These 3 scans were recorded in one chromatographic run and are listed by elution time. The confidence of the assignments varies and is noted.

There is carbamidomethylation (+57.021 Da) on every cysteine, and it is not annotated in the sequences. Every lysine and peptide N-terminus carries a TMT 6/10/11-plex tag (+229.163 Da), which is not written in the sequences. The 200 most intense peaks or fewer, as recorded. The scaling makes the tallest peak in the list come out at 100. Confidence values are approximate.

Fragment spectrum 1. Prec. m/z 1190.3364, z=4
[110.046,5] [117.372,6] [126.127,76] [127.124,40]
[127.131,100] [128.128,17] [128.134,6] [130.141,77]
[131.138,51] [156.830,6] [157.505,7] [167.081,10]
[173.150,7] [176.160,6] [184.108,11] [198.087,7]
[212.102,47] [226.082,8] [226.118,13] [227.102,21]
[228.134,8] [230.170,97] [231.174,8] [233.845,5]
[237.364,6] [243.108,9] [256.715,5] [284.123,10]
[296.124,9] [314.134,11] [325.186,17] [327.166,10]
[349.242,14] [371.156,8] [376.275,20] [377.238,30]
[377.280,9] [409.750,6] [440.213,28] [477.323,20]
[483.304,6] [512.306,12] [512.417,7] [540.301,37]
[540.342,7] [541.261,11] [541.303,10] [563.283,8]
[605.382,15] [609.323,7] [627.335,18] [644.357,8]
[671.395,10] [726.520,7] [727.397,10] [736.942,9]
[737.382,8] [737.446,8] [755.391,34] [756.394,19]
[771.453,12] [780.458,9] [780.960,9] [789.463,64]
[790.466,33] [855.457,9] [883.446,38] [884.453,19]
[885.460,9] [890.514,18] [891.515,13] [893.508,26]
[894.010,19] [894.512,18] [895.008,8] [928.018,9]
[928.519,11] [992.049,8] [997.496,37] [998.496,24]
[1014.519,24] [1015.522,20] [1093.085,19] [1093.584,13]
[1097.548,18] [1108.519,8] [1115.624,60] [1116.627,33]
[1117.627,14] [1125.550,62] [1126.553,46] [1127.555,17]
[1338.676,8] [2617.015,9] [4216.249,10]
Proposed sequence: FYSQQNQPNLDTQSGPESLLNSQS[+79.9663]PESKPQTPSQTK - fairly confident, 90%
Modified residues: phosphorylation on S24
Precursor mass error: -5.6 ppm
Cleavages seen: 16 of 35
Residues the ladder does not order: P8-S24, P25-E26, P29-Q30, P32-S33
Identified fragments: 126.127 [reporter ion]; 127.124 [reporter ion]; 127.131 [reporter ion]; 128.128 [reporter ion]; 128.134 [reporter ion]; 130.141 [reporter ion]; 131.138 [reporter ion]; 184.108 [int. PN-CO]; 212.102 [int. PN]; 226.118 [int. QP]; 227.102 [int. PE]; 228.134 [int. NL]; 230.170 [whole tag]; 231.174 [whole tag isotope]; 243.108 [int. QN]; 284.123 [int. GPE]; 296.124 [int. PES-H2O]; 314.134 [int. PES]; 325.186 [int. PNL]; 327.166 [int. PQT]; 349.242 [a1]; 371.156 [int. SGPE]; 376.275 [y1]; 377.238 [b1]; 377.280 [y1 isotope]; 440.213 [int. PNLD]; 477.323 [y2]; 512.306 [a2]; 540.301 [b2]; 541.261 [int. PNLDT]; 541.303 [b2 isotope]; 605.382 [y3]; 609.323 [b3-H2O]; 627.335 [b3]; 671.395 [int. PESK]; 727.397 [a4]; 736.942 [y9 2+]; 737.382 [b4-H2O]; 737.446 [y9 2+ isotope]; 755.391 [b4]; 756.394 [b4 isotope]; 771.453 [y5-H2O]; 780.458 [y10 2+]; 780.960 [y10 2+ isotope]; 789.463 [y5]; 790.466 [y5 isotope]; 855.457 [a5]; 883.446 [b5]; 884.453 [b5 isotope]; 885.460 [b5 2nd isotope]; 890.514 [y6]; 891.515 [y6 isotope]; 893.508 [y12 2+]; 894.010 [y12 2+ isotope]; 894.512 [y12 2+ 2nd isotope]; 895.008 [y12 2+ 3rd isotope]; 928.018 [y13-H3PO4 2+]; 928.519 [y13-H3PO4 2+ isotope]; 992.049 [y14-H3PO4 2+]; 997.496 [b6]; 998.496 [b6 isotope]; 1108.519 [b7-NH3]; 1115.624 [y8]; 1116.627 [y8 isotope]; 1117.627 [y8 2nd isotope]; 1125.550 [b7]; 1126.553 [b7 isotope]; 1127.555 [b7 2nd isotope]

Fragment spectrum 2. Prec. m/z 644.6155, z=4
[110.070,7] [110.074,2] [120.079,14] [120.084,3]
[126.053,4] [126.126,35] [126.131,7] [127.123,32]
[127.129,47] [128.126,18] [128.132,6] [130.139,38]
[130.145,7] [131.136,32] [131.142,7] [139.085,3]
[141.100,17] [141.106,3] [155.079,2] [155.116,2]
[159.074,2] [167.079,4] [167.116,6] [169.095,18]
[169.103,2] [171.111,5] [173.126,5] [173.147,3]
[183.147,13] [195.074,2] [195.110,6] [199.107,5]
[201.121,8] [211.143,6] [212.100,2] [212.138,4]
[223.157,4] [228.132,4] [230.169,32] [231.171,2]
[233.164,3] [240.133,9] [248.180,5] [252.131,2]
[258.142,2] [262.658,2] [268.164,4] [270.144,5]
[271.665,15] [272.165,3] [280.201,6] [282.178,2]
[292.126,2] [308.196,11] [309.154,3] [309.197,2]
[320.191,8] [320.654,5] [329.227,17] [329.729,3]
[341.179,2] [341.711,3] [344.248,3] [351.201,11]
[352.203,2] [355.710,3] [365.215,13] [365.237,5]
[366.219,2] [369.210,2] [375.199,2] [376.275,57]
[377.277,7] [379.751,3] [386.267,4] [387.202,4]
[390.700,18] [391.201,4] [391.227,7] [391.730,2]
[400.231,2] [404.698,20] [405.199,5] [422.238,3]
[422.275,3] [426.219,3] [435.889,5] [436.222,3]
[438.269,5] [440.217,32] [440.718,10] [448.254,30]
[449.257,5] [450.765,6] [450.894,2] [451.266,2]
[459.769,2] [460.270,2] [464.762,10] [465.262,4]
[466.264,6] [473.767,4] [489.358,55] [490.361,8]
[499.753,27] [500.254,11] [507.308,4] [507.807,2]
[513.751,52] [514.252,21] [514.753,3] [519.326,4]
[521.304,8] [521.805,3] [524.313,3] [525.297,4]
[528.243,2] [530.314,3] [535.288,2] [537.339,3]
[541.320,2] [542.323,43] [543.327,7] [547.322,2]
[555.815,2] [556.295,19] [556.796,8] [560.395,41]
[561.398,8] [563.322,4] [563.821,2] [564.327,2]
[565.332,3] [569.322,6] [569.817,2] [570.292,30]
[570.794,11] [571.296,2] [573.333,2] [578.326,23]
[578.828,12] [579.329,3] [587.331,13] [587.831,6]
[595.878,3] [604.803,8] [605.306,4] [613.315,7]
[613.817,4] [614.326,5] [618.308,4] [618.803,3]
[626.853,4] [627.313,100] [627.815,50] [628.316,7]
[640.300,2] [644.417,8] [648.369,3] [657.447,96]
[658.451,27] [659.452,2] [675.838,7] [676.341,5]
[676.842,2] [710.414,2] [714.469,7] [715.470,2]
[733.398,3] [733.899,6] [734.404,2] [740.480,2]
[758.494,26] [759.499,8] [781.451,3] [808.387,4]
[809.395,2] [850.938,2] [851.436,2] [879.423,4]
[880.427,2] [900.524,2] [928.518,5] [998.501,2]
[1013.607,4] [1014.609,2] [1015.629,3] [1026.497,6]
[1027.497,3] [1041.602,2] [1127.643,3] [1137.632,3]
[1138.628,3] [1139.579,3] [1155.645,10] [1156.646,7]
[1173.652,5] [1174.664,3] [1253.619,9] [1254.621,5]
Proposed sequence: RSS[+79.9663]PAAFINPPIGTVTPALK - leaning, 80% or RS[+79.9663]SPAAFINPPIGTVTPALK - doubtful, 15%
Positional isomers that this scan does not fully resolve.
Identified fragments (first sequence): 120.079 [imm F]; 126.126 [reporter ion]; 126.131 [reporter ion]; 127.123 [reporter ion]; 127.129 [reporter ion]; 128.126 [reporter ion]; 128.132 [reporter ion]; 130.139 [reporter ion]; 130.145 [reporter ion]; 131.136 [reporter ion]; 131.142 [reporter ion]; 141.100 [int. PA-CO]; 159.074 [int. GT]; 167.116 [int. PP-CO]; 169.095 [int. PA]; 171.111 [int. IG]; 173.126 [int. TV-CO]; 183.147 [int. PI-CO]; 195.110 [int. PP]; 199.107 [int. TP]; 201.121 [int. TV]; 211.143 [int. PI]; 212.100 [int. NP]; 228.132 [int. IN]; 230.169 [whole tag]; 231.171 [whole tag isotope]; 240.133 [int. PAA]; 252.131 [int. TPA-H2O]; 258.142 [int. GTV]; 268.164 [int. PIG]; 270.144 [int. TPA]; 271.665 [b3-H3PO4 2+]; 272.165 [b3-H3PO4 2+ isotope]; 282.178 [int. PAL]; 308.196 [int. PPI]; 309.154 [int. NPP]; 309.197 [int. PPI isotope]; 320.191 [b4-H3PO4 2+]; 320.654 [b3 2+]; 329.227 [y4 2+]; 329.729 [y4 2+ isotope]; 355.710 [b5-H3PO4 2+]; 365.215 [int. PPIG]; 366.219 [int. PPIG isotope]; 369.210 [int. PIGT]; 375.199 [int. FIN]; 376.275 [y1]; 377.277 [y1 isotope]; 379.751 [y5 2+]; 386.267 [b1]; 387.202 [int. PAAF]; 391.227 [b6-H3PO4 2+]; 391.730 [b6-H3PO4 2+ isotope]; 404.698 [b5 2+]; 405.199 [b5 2+ isotope]; 422.238 [int. INPP]; 440.217 [b6 2+]; 440.718 [b6 2+ isotope]; 464.762 [b7-H3PO4 2+]; 465.262 [b7-H3PO4 2+ isotope]; 466.264 [int. PPIGT]; 489.358 [y2]; 490.361 [y2 isotope]; 513.751 [b7 2+]; 514.252 [b7 2+ isotope]; 514.753 [b7 2+ 2nd isotope]; 521.304 [b8-H3PO4 2+]; 521.805 [b8-H3PO4 2+ isotope]; 542.323 [b3-H3PO4]; 543.327 [b3-H3PO4 isotope]; 560.395 [y3]; 561.398 [y3 isotope]; 565.332 [int. PPIGTV]; 570.292 [b8 2+]; 570.794 [b8 2+ isotope]; 571.296 [b8 2+ 2nd isotope]; 578.326 [b9-H3PO4 2+]; 578.828 [b9-H3PO4 2+ isotope]; 579.329 [b9-H3PO4 2+ 2nd isotope]; 614.326 [int. PAAFIN]; 618.308 [b9-H2O 2+]; 626.853 [b10-H3PO4 2+]; 627.313 [b9 2+]; 627.815 [b9 2+ isotope]; 628.316 [b9 2+ 2nd isotope]; 640.300 [b3]; 657.447 [y4]; 658.451 [y4 isotope]; 659.452 [y4 2nd isotope]; 675.838 [b10 2+]; 676.341 [b10 2+ isotope]; 676.842 [b10 2+ 2nd isotope]; 710.414 [b5-H3PO4]; 740.480 [y5-H2O]; 758.494 [y5]; 759.499 [y5 isotope]; 781.451 [b6-H3PO4]; 808.387 [b5]; 809.395 [b5 isotope]; 850.938 [b14-H2O 2+]; 851.436 [a6]; 879.423 [b6]; 880.427 [b6 isotope]; 928.518 [b7-H3PO4]; 998.501 [a7]; 1015.629 [y8]; 1026.497 [b7]; 1027.497 [b7 isotope]; 1041.602 [b8-H3PO4]; 1139.579 [b8]; 1155.645 [b9-H3PO4]; 1156.646 [b9-H3PO4 isotope]; 1253.619 [b9]; 1254.621 [b9 isotope]

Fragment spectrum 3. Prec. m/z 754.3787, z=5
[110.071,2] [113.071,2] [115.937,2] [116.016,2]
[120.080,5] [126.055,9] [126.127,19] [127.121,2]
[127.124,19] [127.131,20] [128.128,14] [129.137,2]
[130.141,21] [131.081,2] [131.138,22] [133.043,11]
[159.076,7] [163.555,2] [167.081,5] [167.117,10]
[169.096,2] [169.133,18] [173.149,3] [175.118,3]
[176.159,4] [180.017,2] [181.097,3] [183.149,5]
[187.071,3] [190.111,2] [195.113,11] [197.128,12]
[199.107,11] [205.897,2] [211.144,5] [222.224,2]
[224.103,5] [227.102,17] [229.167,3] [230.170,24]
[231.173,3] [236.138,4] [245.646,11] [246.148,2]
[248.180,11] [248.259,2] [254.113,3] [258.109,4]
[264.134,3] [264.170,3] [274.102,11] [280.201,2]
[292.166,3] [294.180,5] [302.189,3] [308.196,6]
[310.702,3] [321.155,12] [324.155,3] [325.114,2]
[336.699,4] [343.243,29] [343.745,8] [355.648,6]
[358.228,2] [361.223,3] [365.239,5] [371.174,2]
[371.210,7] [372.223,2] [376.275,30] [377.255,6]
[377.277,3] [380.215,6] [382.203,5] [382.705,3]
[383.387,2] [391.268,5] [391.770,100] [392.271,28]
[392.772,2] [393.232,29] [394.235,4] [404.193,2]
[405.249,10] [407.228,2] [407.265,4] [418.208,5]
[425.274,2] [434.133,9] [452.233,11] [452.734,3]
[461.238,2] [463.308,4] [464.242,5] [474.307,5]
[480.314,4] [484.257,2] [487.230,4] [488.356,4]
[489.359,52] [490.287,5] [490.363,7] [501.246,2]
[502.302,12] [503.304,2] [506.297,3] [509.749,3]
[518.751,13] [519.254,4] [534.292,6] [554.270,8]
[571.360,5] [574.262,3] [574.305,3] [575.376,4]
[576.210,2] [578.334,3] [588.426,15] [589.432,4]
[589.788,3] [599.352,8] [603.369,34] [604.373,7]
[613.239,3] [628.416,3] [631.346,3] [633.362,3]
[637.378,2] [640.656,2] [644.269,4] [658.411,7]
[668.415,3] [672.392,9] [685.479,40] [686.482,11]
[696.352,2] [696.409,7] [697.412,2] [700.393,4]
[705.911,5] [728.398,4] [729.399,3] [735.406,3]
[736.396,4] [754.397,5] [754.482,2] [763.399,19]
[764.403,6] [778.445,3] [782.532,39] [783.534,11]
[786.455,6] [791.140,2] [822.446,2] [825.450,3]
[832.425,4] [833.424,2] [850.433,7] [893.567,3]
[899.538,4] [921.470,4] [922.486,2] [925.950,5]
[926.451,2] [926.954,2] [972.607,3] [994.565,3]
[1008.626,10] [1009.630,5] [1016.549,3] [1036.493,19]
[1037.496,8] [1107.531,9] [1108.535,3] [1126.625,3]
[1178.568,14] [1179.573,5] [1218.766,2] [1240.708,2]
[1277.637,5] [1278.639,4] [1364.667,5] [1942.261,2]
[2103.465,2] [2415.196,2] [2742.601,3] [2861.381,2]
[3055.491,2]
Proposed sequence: YPLCSADAAVSTT[+79.9663]PPGS[+79.9663]PPPPPPLPEPPVLK - leaning, 70% or YPLCSADAAVST[+79.9663]T[+79.9663]PPGSPPPPPPLPEPPVLK - doubtful, 10% or YPLCSADAAVST[+79.9663]TPPGS[+79.9663]PPPPPPLPEPPVLK - doubtful, 10%
Positional isomers that this scan does not fully resolve.
Identified fragments (first sequence): 126.127 [reporter ion]; 127.121 [reporter ion]; 127.124 [reporter ion]; 127.131 [reporter ion]; 128.128 [reporter ion]; 129.137 [reporter ion]; 130.141 [reporter ion]; 131.081 [int. SA-CO]; 131.138 [reporter ion]; 133.043 [imm C(cam)]; 159.076 [int. SA]; 167.117 [int. PP-CO]; 169.133 [int. PV-CO]; 183.149 [int. PL-CO]; 187.071 [int. AD]; 195.113 [int. PP]; 197.128 [int. PV]; 199.107 [int. PE-CO]; 211.144 [int. PL]; 227.102 [int. PE]; 230.170 [whole tag]; 231.173 [whole tag isotope]; 258.109 [int. ADA]; 274.102 [int. SAD]; 292.166 [int. PPP]; 294.180 [int. PPV]; 308.196 [int. PPL]; 324.155 [int. PEP]; 343.243 [y4 2+]; 343.745 [y4 2+ isotope]; 365.239 [a1]; 371.174 [int. PLC]; 376.275 [y1]; 377.277 [y1 isotope]; 391.770 [y5 2+]; 392.271 [y5 2+ isotope]; 392.772 [y5 2+ 2nd isotope]; 393.232 [b1]; 394.235 [b1 isotope]; 405.249 [int. PPPL]; 407.265 [int. PPVL]; 434.133 [int. CSAD]; 489.359 [y2]; 490.287 [b2]; 490.363 [y2 isotope]; 502.302 [int. PPPPL]; 503.304 [int. PPPPL isotope]; 534.292 [int. PPLPE]; 575.376 [a3]; 588.426 [y3]; 589.432 [y3 isotope]; 599.352 [int. PPPPPL]; 603.369 [b3]; 604.373 [b3 isotope]; 613.239 [int. PPGS[+79.9663]PP]; 631.346 [int. PPPLPE]; 633.362 [int. PEPPVL]; 644.269 [int. PLCSAD]; 658.411 [y10 2+]; 685.479 [y4]; 686.482 [y4 isotope]; 735.406 [a4]; 763.399 [b4]; 764.403 [b4 isotope]; 782.532 [y5]; 783.534 [y5 isotope]; 832.425 [b5-H2O]; 833.424 [b5-H2O isotope]; 850.433 [b5]; 893.567 [y6-H2O]; 921.470 [b6]; 1008.626 [y7]; 1009.630 [y7 isotope]; 1036.493 [b7]; 1037.496 [b7 isotope]; 1107.531 [b8]; 1108.535 [b8 isotope]; 1178.568 [b9]; 1179.573 [b9 isotope]; 1218.766 [y9]; 1277.637 [b10]; 1278.639 [b10 isotope]; 1364.667 [b11]

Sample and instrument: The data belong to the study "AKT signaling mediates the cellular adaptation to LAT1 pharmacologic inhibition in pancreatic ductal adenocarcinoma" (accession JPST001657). The sample was sourced from Homo sapiens. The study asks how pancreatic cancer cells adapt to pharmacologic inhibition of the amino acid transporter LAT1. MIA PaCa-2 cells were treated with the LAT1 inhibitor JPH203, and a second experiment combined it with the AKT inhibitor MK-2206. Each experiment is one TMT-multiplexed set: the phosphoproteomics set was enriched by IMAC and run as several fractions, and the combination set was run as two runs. Peptides were produced with trypsin as the protease. Instrument of acquisition: Q Exactive.